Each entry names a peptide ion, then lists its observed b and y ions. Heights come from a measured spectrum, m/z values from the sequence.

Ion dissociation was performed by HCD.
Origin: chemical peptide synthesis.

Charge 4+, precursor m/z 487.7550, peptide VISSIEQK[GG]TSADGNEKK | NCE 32
```
{147.113, 37.0} "y1",
{213.160, 66.0} "b2",
{275.208, 37.0} "y2",
{288.161, 33.0} "y5^2+",
{345.674, 12.0} "y6^2+",
{381.193, 11.0} "y7^2+",
{404.250, 6.0} "y3",
{424.709, 17.0} "y8^2+",
{475.233, 18.0} "y9^2+",
{518.293, 15.0} "y4",
{550.276, 7.0} "y14^3+",
{575.315, 80.0} "y5",
{579.287, 9.0} "y15^3+",
{596.302, 47.0} "y10^2+",
{601.302, 6.0} "b16^3+",
{660.331, 31.0} "y11^2+",
{687.349, 18.0} "b12^2+",
{690.342, 97.0} "y6",
{715.860, 95.0} "b13^2+",
{724.852, 75.0} "y12^2+",
{761.379, 71.0} "y7",
{772.881, 16.0} "b14^2+",
{781.394, 57.0} "y13^2+",
{824.910, 33.0} "y14^2+",
{848.411, 100.0} "y8",
{868.427, 25.0} "y15^2+",
{949.458, 77.0} "y9",
{1191.596, 15.0} "y10"
```

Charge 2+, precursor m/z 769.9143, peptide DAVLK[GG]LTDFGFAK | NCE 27
```
{147.113, 6.0} "y1",
{187.071, 22.0} "b2",
{218.150, 11.0} "y2",
{286.140, 69.0} "b3",
{365.218, 5.0} "y3",
{399.224, 17.0} "b4",
{422.240, 12.0} "y4",
{569.308, 27.0} "y5",
{570.806, 27.0} "y9^2+",
{627.348, 80.0} "y10^2+",
{641.362, 24.0} "b5",
{676.882, 32.0} "y11^2+",
{684.335, 20.0} "y6",
{712.401, 4.0} "y12^2+",
{754.446, 14.0} "b6",
{785.383, 57.0} "y7",
{855.493, 5.0} "b7",
{898.467, 100.0} "y8",
{970.520, 6.0} "b8",
{1117.589, 3.0} "b9",
{1140.605, 63.0} "y9",
{1174.610, 2.0} "b10",
{1253.689, 35.0} "y10",
{1321.679, 3.0} "b11",
{1352.757, 2.0} "y11",
{1392.716, 3.0} "b12"
```

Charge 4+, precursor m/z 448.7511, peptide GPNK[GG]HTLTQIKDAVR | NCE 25
```
{155.081, 12.0} "b2",
{175.119, 19.0} "y1",
{294.677, 9.0} "y5^2+",
{324.664, 19.0} "b5^2+",
{345.224, 18.0} "y3",
{351.219, 5.0} "y6^2+",
{375.188, 9.0} "b6^2+",
{427.914, 13.0} "y11^3+",
{431.730, 6.0} "b7^2+",
{460.251, 100.0} "y4",
{465.772, 42.0} "y8^2+",
{482.254, 8.0} "b8^2+",
{483.260, 14.0} "b12^3+",
{508.627, 22.0} "y12^3+",
{511.262, 10.0} "b4",
{522.314, 38.0} "y9^2+",
{546.283, 38.0} "b9^2+",
{546.641, 86.0} "y13^3+",
{572.838, 80.0} "y10^2+",
{578.992, 38.0} "y14^3+",
{588.346, 34.0} "y5",
{602.825, 20.0} "b10^2+",
{641.367, 19.0} "y11^2+",
{648.321, 12.0} "b5",
{701.430, 9.0} "y6"
```

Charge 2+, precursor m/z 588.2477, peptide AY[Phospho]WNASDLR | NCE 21
```
{175.119, 13.0} "y1",
{288.203, 33.0} "y2",
{315.074, 100.0} "b2",
{403.230, 12.0} "y3",
{431.214, 5.0} "y7^2+",
{490.262, 53.0} "y4",
{501.153, 33.0} "b3",
{552.729, 9.0} "y8^2+",
{561.299, 39.0} "y5",
{615.196, 23.0} "b4",
{675.342, 52.0} "y6",
{686.233, 33.0} "b5",
{773.265, 4.0} "b6",
{861.421, 91.0} "y7",
{888.292, 9.0} "b7",
{1001.376, 5.0} "b8",
{1104.451, 3.0} "y8"
```

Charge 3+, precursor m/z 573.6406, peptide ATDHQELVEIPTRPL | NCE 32
```
{229.155, 2.0} "y2",
{292.182, 29.0} "y5^2+",
{341.643, 1.0} "b6^2+",
{348.724, 1.0} "y6^2+",
{385.256, 1.0} "y3",
{398.185, 4.0} "b7^2+",
{425.178, 2.0} "b4",
{447.719, 2.0} "b8^2+",
{486.303, 9.0} "y4",
{512.241, 1.0} "b9^2+",
{553.237, 5.0} "b5",
{583.356, 100.0} "y5",
{682.279, 15.0} "b6",
{696.440, 9.0} "y6",
{795.363, 23.0} "b7",
{825.483, 12.0} "y7",
{894.432, 14.0} "b8",
{1023.474, 21.0} "b9",
{1136.558, 1.0} "b10"
```

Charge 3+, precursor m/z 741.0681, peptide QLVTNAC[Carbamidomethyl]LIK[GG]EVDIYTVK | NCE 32
```
{147.113, 49.0} "y1",
{242.150, 64.0} "b2",
{246.181, 30.0} "y2",
{341.218, 29.0} "b3",
{347.229, 49.0} "y3",
{510.292, 62.0} "y4",
{604.830, 44.0} "y9^2+",
{623.376, 54.0} "y5",
{627.346, 18.0} "b6",
{628.345, 9.0} "b10^2+",
{661.372, 11.0} "y10^2+",
{738.403, 74.0} "y6",
{833.448, 10.0} "y13^2+",
{837.472, 72.0} "y7",
{966.514, 100.0} "y8",
{1013.545, 13.0} "b9",
{1208.652, 76.0} "y9",
{1321.736, 29.0} "y10",
{1434.820, 12.0} "y11"
```

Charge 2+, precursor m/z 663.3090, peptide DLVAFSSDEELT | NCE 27
```
{120.066, 69.0} "y1",
{229.118, 100.0} "b2",
{233.150, 31.0} "y2",
{328.187, 77.0} "b3",
{399.224, 45.0} "b4",
{546.292, 31.0} "b5",
{633.324, 19.0} "b6",
{780.326, 14.0} "y7",
{835.383, 10.0} "b8",
{927.394, 14.0} "y8",
{964.426, 21.0} "b9",
{998.431, 10.0} "y9",
{1093.468, 62.0} "b10",
{1206.552, 9.0} "b11"
```

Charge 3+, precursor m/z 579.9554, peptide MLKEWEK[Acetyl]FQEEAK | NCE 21
```
{147.113, 4.0} "y1",
{218.150, 7.0} "y2",
{245.132, 12.0} "b2",
{302.650, 3.0} "y5^2+",
{347.193, 3.0} "y3",
{376.185, 10.0} "y6^2+",
{409.199, 7.0} "b6^2+",
{461.237, 16.0} "y7^2+",
{476.235, 12.0} "y4",
{494.252, 25.0} "b7^2+",
{502.269, 1.0} "b4",
{525.759, 4.0} "y8^2+",
{567.786, 7.0} "b8^2+",
{604.294, 25.0} "y5",
{618.798, 1.0} "y9^2+",
{631.816, 5.0} "b9^2+",
{688.349, 6.0} "b5",
{696.337, 2.0} "b10^2+",
{747.367, 100.0} "y11^2+",
{751.362, 40.0} "y6",
{760.858, 6.0} "b11^2+",
{796.377, 3.0} "b12^2+",
{803.909, 85.0} "y12^2+",
{817.391, 9.0} "b6",
{921.468, 12.0} "y7",
{987.497, 10.0} "b7",
{1134.565, 1.0} "b8"
```

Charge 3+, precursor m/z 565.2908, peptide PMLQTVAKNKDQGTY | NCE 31
```
{182.081, 100.0} "y1",
{229.101, 88.0} "b2",
{283.129, 30.0} "y2",
{340.150, 3.0} "y3",
{342.185, 30.0} "b3",
{468.209, 5.0} "y4",
{470.243, 25.0} "b4",
{477.238, 6.0} "y8^2+",
{492.271, 1.0} "b9^2+",
{512.757, 6.0} "y9^2+",
{556.318, 3.0} "b10^2+",
{562.291, 2.0} "y10^2+",
{571.291, 22.0} "b5",
{612.815, 7.0} "y11^2+",
{613.832, 5.0} "b11^2+",
{670.359, 5.0} "b6",
{676.844, 8.0} "y12^2+",
{677.861, 3.0} "b12^2+",
{706.372, 3.0} "b13^2+",
{711.331, 5.0} "y6",
{733.386, 28.0} "y13^2+",
{741.396, 2.0} "b7",
{756.896, 4.0} "b14^2+",
{798.906, 21.0} "y14^2+",
{825.374, 14.0} "y7",
{869.491, 1.0} "b8",
{953.469, 10.0} "y8",
{1024.506, 15.0} "y9",
{1123.574, 4.0} "y10"
```

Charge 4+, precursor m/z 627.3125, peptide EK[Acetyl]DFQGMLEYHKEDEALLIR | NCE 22
```
{175.119, 1.0} "y1",
{288.203, 3.0} "y2",
{300.155, 4.0} "b2",
{345.658, 1.0} "b5^2+",
{374.169, 2.0} "b6^2+",
{401.287, 7.0} "y3",
{439.689, 1.0} "b7^2+",
{462.917, 1.0} "y11^3+",
{505.932, 4.0} "y12^3+",
{514.371, 5.0} "y4",
{543.626, 11.0} "y13^3+",
{543.811, 2.0} "y9^2+",
{562.251, 1.0} "b4",
{585.408, 3.0} "y5",
{587.306, 4.0} "y14^3+",
{598.266, 3.0} "b14^3+",
{606.314, 45.0} "y15^3+",
{612.341, 9.0} "y10^2+",
{641.281, 1.0} "b15^3+",
{649.000, 19.0} "y16^3+",
{664.960, 3.0} "b16^3+",
{693.872, 18.0} "y11^2+",
{698.023, 20.0} "y17^3+",
{702.654, 2.0} "b17^3+",
{714.451, 3.0} "y6",
{736.365, 100.0} "y18^3+",
{740.349, 1.0} "b18^3+",
{747.331, 11.0} "b6",
{758.394, 23.0} "y12^2+",
{793.067, 1.0} "y19^3+",
{814.936, 29.0} "y13^2+",
{878.371, 6.0} "b7",
{880.456, 4.0} "y14^2+",
{908.967, 19.0} "y15^2+",
{972.996, 1.0} "y16^2+"
```

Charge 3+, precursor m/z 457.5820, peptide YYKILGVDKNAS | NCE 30
```
{106.050, 54.0} "y1",
{177.087, 8.0} "y2",
{267.630, 2.0} "y5^2+",
{291.130, 10.0} "y3",
{317.164, 5.0} "y6^2+",
{327.134, 15.0} "b2",
{402.217, 4.0} "y8^2+",
{419.225, 22.0} "y4",
{455.229, 23.0} "b3",
{522.806, 32.0} "y10^2+",
{534.252, 100.0} "y5",
{568.313, 58.0} "b4",
{597.830, 4.0} "b10^2+",
{604.338, 36.0} "y11^2+",
{633.320, 13.0} "y6",
{681.397, 9.0} "b5",
{690.342, 61.0} "y7",
{738.419, 33.0} "b6",
{803.426, 29.0} "y8",
{837.487, 4.0} "b7",
{916.510, 22.0} "y9"
```

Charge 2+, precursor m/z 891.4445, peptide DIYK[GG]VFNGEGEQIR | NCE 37
```
{175.119, 18.0} "y1",
{229.118, 16.0} "b2",
{288.203, 4.0} "y2",
{392.182, 3.0} "b3",
{416.262, 11.0} "y3",
{545.304, 2.0} "y4",
{602.326, 28.0} "y5",
{634.320, 3.0} "b4",
{731.368, 5.0} "y6",
{788.390, 31.0} "y7",
{902.433, 38.0} "y8",
{1049.501, 100.0} "y9",
{1148.569, 76.0} "y10",
{1390.707, 12.0} "y11",
{1553.771, 2.0} "y12"
```

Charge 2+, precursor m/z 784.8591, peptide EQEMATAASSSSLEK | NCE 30
```
{147.113, 9.8} "y1",
{258.108, 37.0} "b2",
{276.155, 9.8} "y2",
{387.151, 29.3} "b3",
{476.271, 8.7} "y4",
{518.192, 5.4} "b4",
{563.304, 10.9} "y5",
{650.336, 16.3} "y6",
{737.368, 44.6} "y7",
{808.405, 65.2} "y8",
{879.442, 66.3} "y9",
{980.490, 100.0} "y10",
{1051.527, 72.8} "y11",
{1182.567, 33.7} "y12",
{1311.610, 35.9} "y13"
```